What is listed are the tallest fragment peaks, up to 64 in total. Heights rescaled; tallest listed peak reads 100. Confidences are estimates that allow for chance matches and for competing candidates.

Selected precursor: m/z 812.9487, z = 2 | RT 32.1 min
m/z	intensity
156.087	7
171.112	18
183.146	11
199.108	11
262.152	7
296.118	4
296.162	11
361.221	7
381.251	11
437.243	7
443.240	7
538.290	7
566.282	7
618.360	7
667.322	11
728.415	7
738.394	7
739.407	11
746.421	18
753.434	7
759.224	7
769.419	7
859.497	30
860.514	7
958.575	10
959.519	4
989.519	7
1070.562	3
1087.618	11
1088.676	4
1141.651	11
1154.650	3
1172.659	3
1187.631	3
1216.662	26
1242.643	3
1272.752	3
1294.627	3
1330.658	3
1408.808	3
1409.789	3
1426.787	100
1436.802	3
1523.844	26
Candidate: TPPIEEVIQTGVVSR
ID confidence: very strong, 99%
Mods: none; Formula: C71H121N19O24; Calculated monoisotopic mass: 1623.8832 Da; Bond coverage: 11 of 14; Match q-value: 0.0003; Protein's organism: Cicer arietinum
Peak assignments: 1426.787 y13 | 859.497 y8 | 1216.662 y11 | 1523.844 y14 | 171.112 a2 | 746.421 y7 | 1087.618 y10 | 199.108 b2 | 296.162 b3 | 667.322 b6 | 958.575 y9 | 262.152 y2 | 361.221 y3 | 437.243 int. PPIE | 538.290 b5 | 566.282 int. PPIEE | 618.360 y6 | 728.415 y7-H2O | 753.434 y14-H2O^2+ | 989.519 b9-H2O | 1409.789 y13-NH3

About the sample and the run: This sample is of Cicer arietinum origin. Proteins were subjected to digestion with trypsin. Instrument used: TripleTOF 6600.